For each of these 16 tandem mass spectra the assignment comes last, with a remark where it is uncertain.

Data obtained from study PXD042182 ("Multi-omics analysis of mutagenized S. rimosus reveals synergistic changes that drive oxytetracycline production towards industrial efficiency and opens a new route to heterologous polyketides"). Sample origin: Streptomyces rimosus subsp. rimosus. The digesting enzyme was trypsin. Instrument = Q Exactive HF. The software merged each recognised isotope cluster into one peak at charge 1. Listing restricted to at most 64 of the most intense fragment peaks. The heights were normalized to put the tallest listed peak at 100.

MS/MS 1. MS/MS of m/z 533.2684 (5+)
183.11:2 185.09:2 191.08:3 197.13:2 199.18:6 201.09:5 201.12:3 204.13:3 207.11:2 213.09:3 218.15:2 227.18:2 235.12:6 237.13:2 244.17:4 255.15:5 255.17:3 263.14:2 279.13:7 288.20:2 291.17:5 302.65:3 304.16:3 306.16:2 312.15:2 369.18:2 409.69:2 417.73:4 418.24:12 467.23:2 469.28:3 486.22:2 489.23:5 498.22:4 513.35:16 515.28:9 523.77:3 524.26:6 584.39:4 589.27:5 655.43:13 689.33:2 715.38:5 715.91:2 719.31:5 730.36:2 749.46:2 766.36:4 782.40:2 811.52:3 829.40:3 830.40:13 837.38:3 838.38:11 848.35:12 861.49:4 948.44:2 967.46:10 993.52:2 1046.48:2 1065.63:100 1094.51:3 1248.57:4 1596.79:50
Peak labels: b2 at 201.09, b5 at 486.22, y4 at 513.35, y5 at 584.39, y6 at 655.43, y8 at 811.52
First choice: AEEGVDVYAFTHNETSTGVAAPIKR
Match probability: 0.90

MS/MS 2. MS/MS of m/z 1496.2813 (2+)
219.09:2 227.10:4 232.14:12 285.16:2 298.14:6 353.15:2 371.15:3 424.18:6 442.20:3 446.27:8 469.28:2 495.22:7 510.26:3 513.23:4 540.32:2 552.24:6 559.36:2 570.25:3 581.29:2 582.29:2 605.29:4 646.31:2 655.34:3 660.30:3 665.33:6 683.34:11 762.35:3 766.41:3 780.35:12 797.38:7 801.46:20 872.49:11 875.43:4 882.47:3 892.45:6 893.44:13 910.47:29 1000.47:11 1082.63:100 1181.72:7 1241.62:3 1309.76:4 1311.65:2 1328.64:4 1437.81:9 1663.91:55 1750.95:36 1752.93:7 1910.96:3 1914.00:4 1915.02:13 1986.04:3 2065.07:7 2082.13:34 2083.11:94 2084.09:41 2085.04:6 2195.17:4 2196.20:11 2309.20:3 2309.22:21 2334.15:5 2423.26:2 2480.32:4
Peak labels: internal PE at 227.10, y2 at 232.14, internal GLN at 285.16, internal PEA at 298.14, b4-H2O at 353.15, b4 at 371.15, b5-H2O at 424.18, b5 at 442.20, y4 at 446.27, b6-H2O at 495.22, b6 at 513.23, b7-H2O at 552.24, y5 at 559.36, b7 at 570.25, internal PEQQV at 582.29, a8 at 655.34, b8-H2O at 665.33, b8 at 683.34, b9-NH3 at 780.35, b9 at 797.38, y8 at 801.46, y9 at 872.49, a10 at 882.47, b10-H2O at 892.45, b10-NH3 at 893.44, b10 at 910.47, y11 at 1082.63, y12 at 1181.72, b13 at 1241.62, y13 at 1309.76, b14 at 1328.64, y14 at 1437.81, y16 at 1663.91, y17 at 1750.95, y18 at 1914.00, y20-NH3 at 2065.07, y20 at 2082.13, y21 at 2195.17, y22 at 2309.22
First choice: SGPEAAGLNLPAYSPEQQVPLAGGQITIGR
Match probability: 0.99

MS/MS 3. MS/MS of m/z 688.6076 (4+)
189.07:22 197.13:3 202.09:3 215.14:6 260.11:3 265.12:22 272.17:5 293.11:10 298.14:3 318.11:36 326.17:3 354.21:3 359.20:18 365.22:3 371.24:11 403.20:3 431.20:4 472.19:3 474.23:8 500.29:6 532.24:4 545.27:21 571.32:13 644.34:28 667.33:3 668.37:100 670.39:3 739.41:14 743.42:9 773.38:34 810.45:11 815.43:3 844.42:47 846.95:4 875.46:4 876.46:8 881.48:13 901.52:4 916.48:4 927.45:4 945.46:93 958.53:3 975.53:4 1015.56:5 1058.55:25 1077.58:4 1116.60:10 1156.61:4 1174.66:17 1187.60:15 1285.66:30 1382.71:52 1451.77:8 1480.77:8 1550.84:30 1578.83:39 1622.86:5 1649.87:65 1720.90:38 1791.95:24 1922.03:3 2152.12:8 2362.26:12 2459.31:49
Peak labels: a2 at 265.12, b2 at 293.11, internal PAE at 298.14, internal EPV at 326.17, y3-NH3 at 354.21, internal PPVA at 365.22, y3 at 371.24, y4 at 500.29, y5 at 571.32, internal PPITEE at 667.33, y6 at 668.37, y7 at 739.41, y8 at 810.45, y9 at 881.48, b16-NH3^2 at 927.45, y12 at 1174.66, y18 at 1922.03, y20 at 2152.12, y22 at 2362.26, y23 at 2459.31
First choice: YEPPITEEPVRHEPPVAAAPAEPVR
Match probability: 0.98

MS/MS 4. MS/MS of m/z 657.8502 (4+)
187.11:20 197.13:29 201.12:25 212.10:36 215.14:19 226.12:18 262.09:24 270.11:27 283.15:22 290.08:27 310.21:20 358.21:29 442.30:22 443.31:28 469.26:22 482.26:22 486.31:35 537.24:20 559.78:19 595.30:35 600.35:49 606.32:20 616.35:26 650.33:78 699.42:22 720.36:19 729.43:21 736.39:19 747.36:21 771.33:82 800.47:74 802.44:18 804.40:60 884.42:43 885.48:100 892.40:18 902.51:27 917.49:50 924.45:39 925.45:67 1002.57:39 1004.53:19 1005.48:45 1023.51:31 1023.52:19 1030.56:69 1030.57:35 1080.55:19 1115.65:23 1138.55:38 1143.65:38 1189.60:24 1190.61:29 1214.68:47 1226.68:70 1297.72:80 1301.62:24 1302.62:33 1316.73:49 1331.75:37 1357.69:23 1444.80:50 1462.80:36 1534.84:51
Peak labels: y3 at 358.21, b10^2 at 559.78, b8 at 892.40, b9 at 1005.48, b11 at 1189.60, b11 13C at 1190.61, b13 at 1357.69
First choice: HDGREPAEILAPALPNVLTFEPNK
Match probability: 0.90

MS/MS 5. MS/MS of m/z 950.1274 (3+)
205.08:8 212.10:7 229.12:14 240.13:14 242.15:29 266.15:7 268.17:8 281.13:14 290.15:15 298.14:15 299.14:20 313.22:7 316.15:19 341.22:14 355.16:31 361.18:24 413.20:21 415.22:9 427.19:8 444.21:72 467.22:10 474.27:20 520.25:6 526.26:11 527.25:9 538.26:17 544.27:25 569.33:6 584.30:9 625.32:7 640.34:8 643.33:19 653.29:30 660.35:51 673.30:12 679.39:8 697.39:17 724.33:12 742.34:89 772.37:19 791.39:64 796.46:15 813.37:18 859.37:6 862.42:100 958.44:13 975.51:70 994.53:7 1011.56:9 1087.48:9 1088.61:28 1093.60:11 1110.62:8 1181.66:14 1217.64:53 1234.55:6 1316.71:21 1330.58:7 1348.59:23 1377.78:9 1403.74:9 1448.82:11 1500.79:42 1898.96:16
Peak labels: internal NP at 212.10, internal EV at 229.12, internal NPS-H2O at 281.13, y2 at 290.15, b3-H2O at 298.14, internal NPS at 299.14, b3 at 316.15, y3 at 361.18, internal PSVE at 413.20, b4 at 415.22, y4 at 474.27, b5 at 544.27, b6-H2O at 625.32, b6 at 643.33, y5 at 660.35, b7 at 772.37, y6 at 791.39, y7 at 862.42, b9 at 958.44, y8 at 975.51, b10 at 1087.48, y10 at 1217.64, b11 at 1234.55, y11 at 1316.71, b12-H2O at 1330.58, b12 at 1348.59, y12 at 1403.74, y13 at 1500.79
First choice: VSEVEVEGEEFNPSVELLAMWLADR
Match probability: 0.99

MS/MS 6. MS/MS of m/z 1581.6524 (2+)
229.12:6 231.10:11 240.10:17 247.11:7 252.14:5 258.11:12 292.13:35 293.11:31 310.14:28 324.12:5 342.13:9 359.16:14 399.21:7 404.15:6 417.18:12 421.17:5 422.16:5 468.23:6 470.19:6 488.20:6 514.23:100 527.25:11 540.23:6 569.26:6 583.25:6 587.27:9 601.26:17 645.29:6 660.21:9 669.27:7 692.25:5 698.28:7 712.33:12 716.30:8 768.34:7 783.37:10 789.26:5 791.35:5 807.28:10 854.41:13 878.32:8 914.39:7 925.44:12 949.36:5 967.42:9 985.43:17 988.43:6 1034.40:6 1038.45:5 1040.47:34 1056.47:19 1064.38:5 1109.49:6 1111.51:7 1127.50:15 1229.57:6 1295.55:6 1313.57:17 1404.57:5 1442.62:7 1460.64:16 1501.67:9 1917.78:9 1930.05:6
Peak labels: internal PPG at 252.14, internal AAD at 258.11, y2-H2O at 292.13, y2-NH3 at 293.11, y2 at 310.14, internal TEQ at 359.16, internal PPGF at 399.21, internal PGFD at 417.18, y3-H2O at 421.17, y3-NH3 at 422.16, internal PPGFD at 514.23, internal PTAAAD at 527.25, y4 at 540.23, b6-H2O at 583.25, b6 at 601.26, y5 at 669.27, b7-H2O at 698.28, y6 at 768.34, b9 at 914.39, b10-H2O at 967.42, b10 at 985.43, b11-H2O at 1038.45, b11 at 1056.47, b12-H2O at 1109.49, b12 at 1127.50, b14-H2O at 1295.55, b14 at 1313.57, b15-H2O at 1442.62, b15 at 1460.64
First choice: DSPPGFDPTAAADAFGADDDADAGFVETEQY
Match probability: 0.90

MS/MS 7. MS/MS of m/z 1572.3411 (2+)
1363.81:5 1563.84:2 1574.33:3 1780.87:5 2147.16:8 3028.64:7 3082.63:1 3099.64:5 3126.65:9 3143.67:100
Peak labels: y12 at 1363.81, precursor-NH3^2 at 1563.84, b17 at 1780.87, y19 at 2147.16, y28 at 3028.64, precursor at 3143.67
First choice: DIVVGTPISDRPQGTEDLLGFFVNTLALR
Match probability: 0.60

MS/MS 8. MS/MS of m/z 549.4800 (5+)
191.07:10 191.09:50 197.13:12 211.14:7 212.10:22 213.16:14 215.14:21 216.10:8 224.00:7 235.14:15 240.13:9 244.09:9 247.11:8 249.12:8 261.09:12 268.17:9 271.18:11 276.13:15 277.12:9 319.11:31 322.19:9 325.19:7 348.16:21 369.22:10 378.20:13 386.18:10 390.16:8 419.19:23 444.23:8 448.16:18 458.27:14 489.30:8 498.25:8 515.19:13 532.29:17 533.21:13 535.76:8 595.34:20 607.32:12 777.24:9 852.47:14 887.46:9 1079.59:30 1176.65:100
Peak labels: b2-H2O at 197.13, internal PGG at 212.10, b2 at 215.14, y4 at 458.27, y5 at 595.34, y8 at 852.47, y11 at 1079.59, y12 at 1176.65
First choice: LTMDDFTGVTASLTNPGGIGTVHSVPR
Match probability: 0.60

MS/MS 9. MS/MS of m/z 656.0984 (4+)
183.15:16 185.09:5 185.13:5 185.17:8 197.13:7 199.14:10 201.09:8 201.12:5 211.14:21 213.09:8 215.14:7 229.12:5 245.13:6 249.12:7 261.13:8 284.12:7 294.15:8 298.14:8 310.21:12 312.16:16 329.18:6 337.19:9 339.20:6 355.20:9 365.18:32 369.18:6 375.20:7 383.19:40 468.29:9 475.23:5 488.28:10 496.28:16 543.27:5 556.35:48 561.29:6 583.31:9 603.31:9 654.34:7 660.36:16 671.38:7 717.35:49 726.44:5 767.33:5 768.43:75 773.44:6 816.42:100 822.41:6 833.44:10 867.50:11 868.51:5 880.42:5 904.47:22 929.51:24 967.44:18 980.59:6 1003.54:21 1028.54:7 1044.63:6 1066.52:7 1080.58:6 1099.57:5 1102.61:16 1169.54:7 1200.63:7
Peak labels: b2 at 199.14, y2-NH3 at 201.12, internal PAE at 298.14, internal LVP at 310.21, internal VPD at 312.16, y3-NH3 at 329.18, internal PIQ at 339.20, internal VSPA at 355.20, internal PAEA at 369.18, y5 at 556.35, b6 at 583.31, y6 at 671.38, y7 at 768.43, y8 at 867.50, y9 at 980.59, b12 at 1169.54
First choice: VVSPAEAAEEADVIM(ox)ILVPDPIQAK
Match probability: 0.90

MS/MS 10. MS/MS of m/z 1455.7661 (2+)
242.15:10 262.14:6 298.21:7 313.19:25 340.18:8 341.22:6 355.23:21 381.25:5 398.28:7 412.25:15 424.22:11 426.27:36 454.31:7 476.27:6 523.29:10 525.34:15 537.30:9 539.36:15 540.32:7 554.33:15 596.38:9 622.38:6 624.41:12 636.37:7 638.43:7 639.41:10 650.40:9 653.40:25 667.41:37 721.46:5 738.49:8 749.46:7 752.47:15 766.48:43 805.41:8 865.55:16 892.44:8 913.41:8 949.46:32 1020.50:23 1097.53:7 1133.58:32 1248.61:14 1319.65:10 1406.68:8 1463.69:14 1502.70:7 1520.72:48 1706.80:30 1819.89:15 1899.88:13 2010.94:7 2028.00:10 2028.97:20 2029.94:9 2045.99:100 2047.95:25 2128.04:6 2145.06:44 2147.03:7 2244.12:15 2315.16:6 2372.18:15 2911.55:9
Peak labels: internal LQ at 242.15, y2 at 262.14, internal LQA at 313.19, internal LGAV at 341.22, b3 at 355.23, a4 at 398.28, b4 at 426.27, y4 at 476.27, b5 at 539.36, b6 at 596.38, b7 at 667.41, a8 at 738.49, b8-NH3 at 749.46, b8 at 766.48, y7 at 805.41, b9 at 865.55, y8 at 892.44, y9 at 949.46, y10 at 1020.50, y11 at 1133.58, y12 at 1248.61, y13 at 1319.65, y14 at 1406.68, y15 at 1463.69, y16-H2O at 1502.70, y16 at 1520.72, y17 at 1706.80, y18 at 1819.89, y20-NH3 at 2028.97, y20 at 2045.99, y21-NH3 at 2128.04, y21 at 2145.06, y22 at 2244.12, y23 at 2315.16, y24 at 2372.18
First choice: ILQALGAVVPELWGGSADLAGSNNTTIDK
Match probability: 0.99

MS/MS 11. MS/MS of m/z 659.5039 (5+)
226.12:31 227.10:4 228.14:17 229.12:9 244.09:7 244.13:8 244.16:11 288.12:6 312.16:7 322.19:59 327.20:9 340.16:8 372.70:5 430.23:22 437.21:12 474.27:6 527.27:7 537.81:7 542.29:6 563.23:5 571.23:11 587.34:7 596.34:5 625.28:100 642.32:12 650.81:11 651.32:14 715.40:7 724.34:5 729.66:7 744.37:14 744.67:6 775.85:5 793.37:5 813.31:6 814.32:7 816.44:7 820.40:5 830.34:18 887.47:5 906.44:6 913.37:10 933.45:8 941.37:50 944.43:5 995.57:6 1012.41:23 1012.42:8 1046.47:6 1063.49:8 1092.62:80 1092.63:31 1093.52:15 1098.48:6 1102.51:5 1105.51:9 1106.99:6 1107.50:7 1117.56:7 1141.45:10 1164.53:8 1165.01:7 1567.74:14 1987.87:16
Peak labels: b2-H2O at 226.12, b2-NH3 at 227.10, b2 at 244.13, internal PVD at 312.16, y2 at 322.19, internal PQN at 340.16, y3 at 437.21, b10^2 at 527.27, internal YFDH at 563.23, y5 at 625.28, y11^2 at 651.32, y6 at 724.34, b16-NH3^2 at 775.85, y9-NH3 at 1046.47, y9 at 1063.49, b21-H2O^2 at 1106.99, b21-NH3^2 at 1107.50, y10 at 1164.53, b16 at 1567.74
First choice: DKPVDGTRPSPADSSGYFDHTPQNVGMDFR
Match probability: 0.90

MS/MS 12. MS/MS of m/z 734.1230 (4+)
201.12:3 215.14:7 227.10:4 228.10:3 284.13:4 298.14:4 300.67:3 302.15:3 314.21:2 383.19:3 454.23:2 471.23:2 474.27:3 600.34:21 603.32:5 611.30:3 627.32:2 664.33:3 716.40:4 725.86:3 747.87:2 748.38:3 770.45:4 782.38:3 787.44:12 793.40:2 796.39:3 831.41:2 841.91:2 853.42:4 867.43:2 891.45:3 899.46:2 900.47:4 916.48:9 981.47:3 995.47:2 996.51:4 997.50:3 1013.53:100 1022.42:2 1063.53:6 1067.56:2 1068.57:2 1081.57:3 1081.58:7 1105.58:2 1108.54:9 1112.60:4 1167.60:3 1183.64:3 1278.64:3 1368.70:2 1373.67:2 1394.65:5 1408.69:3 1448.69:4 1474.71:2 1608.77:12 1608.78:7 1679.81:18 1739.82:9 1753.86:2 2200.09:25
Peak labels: b2 at 215.14, internal PE at 227.10, internal PEA at 298.14, b10-NH3^2 at 383.19, y4 at 474.27, y5 at 603.32, internal PEAIEA at 611.30, y6 at 716.40, b18^2 at 747.87, y7 at 787.44, b19-NH3^2 at 796.39, b20-H2O^2 at 831.41, b21-NH3^2 at 867.43, y8-NH3 at 899.46, y8 at 916.48, b12 at 996.51, y9 at 1013.53, b13 at 1067.56, y10 at 1112.60, y11 at 1183.64, b19 at 1608.77, b20 at 1679.81, b26-H2O at 2200.09
First choice: TLGGGGGGKPDVAQGGGQNAAAVPEAIEAVER
Match probability: 0.90

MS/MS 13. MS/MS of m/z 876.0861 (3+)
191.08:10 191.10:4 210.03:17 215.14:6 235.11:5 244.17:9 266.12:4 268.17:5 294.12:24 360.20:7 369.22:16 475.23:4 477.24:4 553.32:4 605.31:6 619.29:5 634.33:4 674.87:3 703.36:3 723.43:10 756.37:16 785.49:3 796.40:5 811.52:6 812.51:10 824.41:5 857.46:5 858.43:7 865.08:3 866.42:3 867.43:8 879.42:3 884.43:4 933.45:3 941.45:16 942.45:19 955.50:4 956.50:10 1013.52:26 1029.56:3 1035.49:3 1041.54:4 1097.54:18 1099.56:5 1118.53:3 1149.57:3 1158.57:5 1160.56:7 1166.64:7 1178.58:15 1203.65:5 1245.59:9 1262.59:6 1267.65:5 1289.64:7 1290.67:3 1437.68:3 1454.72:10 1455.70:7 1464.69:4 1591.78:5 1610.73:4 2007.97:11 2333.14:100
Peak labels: a2 at 266.12, b2 at 294.12, y4 at 553.32, internal PLDAAH at 605.31, b5 at 619.29, y6 at 723.43, y13^2 at 796.40, y15^2 at 933.45, b9 at 1035.49, y19^2 at 1118.53, y20-NH3^2 at 1158.57, y10 at 1166.64, y12-NH3 at 1437.68, y12 at 1454.72, y13 at 1591.78, y17 at 2007.97, y20 at 2333.14
First choice: (ac)-NHPLDAAHHHC(cam)QSLQDAVQHLR
Match probability: 0.90

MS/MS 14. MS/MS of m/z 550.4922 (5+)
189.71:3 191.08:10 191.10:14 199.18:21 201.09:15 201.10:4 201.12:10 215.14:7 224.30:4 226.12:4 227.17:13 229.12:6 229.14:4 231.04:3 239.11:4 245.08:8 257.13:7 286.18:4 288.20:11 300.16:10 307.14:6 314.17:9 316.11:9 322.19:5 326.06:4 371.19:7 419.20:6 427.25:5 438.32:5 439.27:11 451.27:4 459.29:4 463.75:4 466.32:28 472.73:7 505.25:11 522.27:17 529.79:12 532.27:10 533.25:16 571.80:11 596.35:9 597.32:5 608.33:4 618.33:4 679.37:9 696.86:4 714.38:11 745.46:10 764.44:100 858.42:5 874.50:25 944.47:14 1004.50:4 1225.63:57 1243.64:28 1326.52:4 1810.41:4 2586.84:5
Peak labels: internal AE at 201.09, internal VT at 201.12, internal TL at 215.14, internal EV at 229.12, internal ED at 245.08, internal TLA at 286.18, b3 at 300.16, internal LAE at 314.17, internal AED at 316.11, b4 at 371.19, y9^2 at 439.27, y5 at 459.29, b9^2 at 472.73, internal PAHGAA at 505.25, b10^2 at 522.27, b11^2 at 571.80, y6 at 596.35, y14^2 at 696.86, b14^2 at 714.38, y8 at 764.44, b9 at 944.47, b12-H2O at 1225.63, b12 at 1243.64
First choice: DALAEVAHHVVTLAEAEDLPAHGAALK
Match probability: 0.90

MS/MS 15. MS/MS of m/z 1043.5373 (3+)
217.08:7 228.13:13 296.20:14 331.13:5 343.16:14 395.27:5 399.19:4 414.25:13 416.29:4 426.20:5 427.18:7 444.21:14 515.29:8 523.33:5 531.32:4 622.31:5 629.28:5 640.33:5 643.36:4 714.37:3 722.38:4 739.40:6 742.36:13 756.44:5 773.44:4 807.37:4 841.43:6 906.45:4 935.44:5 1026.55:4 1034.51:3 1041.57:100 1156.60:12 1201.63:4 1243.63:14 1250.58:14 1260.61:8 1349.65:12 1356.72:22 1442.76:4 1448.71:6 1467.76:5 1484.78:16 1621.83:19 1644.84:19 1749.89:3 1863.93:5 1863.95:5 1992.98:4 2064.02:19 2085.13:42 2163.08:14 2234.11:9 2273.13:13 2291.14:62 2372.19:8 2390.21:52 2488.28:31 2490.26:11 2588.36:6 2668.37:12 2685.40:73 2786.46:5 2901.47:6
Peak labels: internal DT at 217.08, b2 at 228.13, internal PVV at 296.20, internal NDT at 331.13, b3 at 343.16, internal PVVV at 395.27, y4 at 414.25, b4-H2O at 426.20, b4-NH3 at 427.18, b4 at 444.21, y5 at 515.29, internal PVVVGA at 523.33, b6 at 640.33, b7-NH3 at 722.38, b7 at 739.40, y7 at 756.44, y10 at 1041.57, y11 at 1156.60, y12 at 1243.63, y13 at 1356.72, y14-NH3 at 1467.76, y14 at 1484.78, y15 at 1621.83, b16 at 1644.84, y16 at 1749.89, y17 at 1863.93, y18 at 1992.98, y19 at 2064.02, y20 at 2163.08, y21 at 2234.11, y22-H2O at 2273.13, y22 at 2291.14, y23-H2O at 2372.19, y23 at 2390.21, y25 at 2588.36, y26-NH3 at 2668.37, y26 at 2685.40, y27 at 2786.46, y28 at 2901.47
First choice: LNDTPVVVGAVAENQHQLSDPSTLQTPAAR
Match probability: 0.99

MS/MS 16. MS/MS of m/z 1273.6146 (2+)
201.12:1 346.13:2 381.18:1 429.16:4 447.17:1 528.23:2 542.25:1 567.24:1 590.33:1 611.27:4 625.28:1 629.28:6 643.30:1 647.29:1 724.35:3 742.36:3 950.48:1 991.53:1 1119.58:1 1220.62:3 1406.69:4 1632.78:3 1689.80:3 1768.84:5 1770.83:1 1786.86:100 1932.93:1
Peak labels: b2 at 201.12, internal TDE at 346.13, internal PGPE at 381.18, internal TDET at 447.17, b5-H2O at 528.23, internal PGPEGE at 567.24, y6 at 590.33, b6-H2O at 629.28, b6 at 647.29, b7-H2O at 742.36, y19^2 at 950.48, y11 at 1119.58, y12 at 1220.62, y14 at 1406.69, y16 at 1632.78, y17 at 1689.80, y18-H2O at 1768.84, y18 at 1786.86
First choice: TVTDETIPGPEGETQNSSLTTAAAR
Match probability: 0.90